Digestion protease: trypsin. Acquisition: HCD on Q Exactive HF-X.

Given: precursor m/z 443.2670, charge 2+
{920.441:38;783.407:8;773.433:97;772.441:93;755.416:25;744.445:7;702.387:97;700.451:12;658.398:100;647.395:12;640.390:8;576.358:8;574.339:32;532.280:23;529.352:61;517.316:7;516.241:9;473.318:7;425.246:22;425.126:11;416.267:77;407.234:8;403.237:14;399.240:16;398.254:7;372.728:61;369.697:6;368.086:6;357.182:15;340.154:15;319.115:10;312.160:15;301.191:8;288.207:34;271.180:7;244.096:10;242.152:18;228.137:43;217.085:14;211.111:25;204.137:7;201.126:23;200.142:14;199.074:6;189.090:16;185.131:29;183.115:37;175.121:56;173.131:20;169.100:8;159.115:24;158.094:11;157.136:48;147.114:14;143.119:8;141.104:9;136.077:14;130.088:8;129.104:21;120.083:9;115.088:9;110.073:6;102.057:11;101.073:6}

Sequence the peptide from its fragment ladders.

Precursor m/z 443.2670 at 2+ works out to 884.519 Da neutral mass.

y ladder, read from the C-terminal end, beginning with water plus a proton (19.018):
y1 175.121: +156.103 = R
y2 288.207: +113.086 = L/I
y3 416.267: +128.060 = Q
y4 529.352: +113.085 = L/I
y5 658.398: +129.046 = E
y6 772.441: +114.043 = N
Last y ion to MH+: 113.09 = L/I

Reading from the N-terminal end, the b series starts at a proton (1.007):
b2 228.137: +227.130 = a gap (could be A + R, or L/I + N, or Q + V, in either order)
b3 357.182: +129.045 = E

We match the spectrum to LNELQIR, calculated mass 884.508 Da. Telling L from I takes more than these masses.

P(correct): 99%
Annotated peaks: imm(Q) = 101.073, imm(E) = 102.057, y1-NH3 = 158.094, y1 = 175.121, a2 = 200.142, b2-NH3 = 211.111, b2 = 228.137, y2-NH3 = 271.180, y2 = 288.207, b3-NH3 = 340.154, b3 = 357.182, y3-H2O = 398.254, y3-NH3 = 399.240, y3 = 416.267, y4 = 529.352, y5-H2O = 640.390, y5 = 658.398, y6-NH3 = 755.416, y6 = 772.441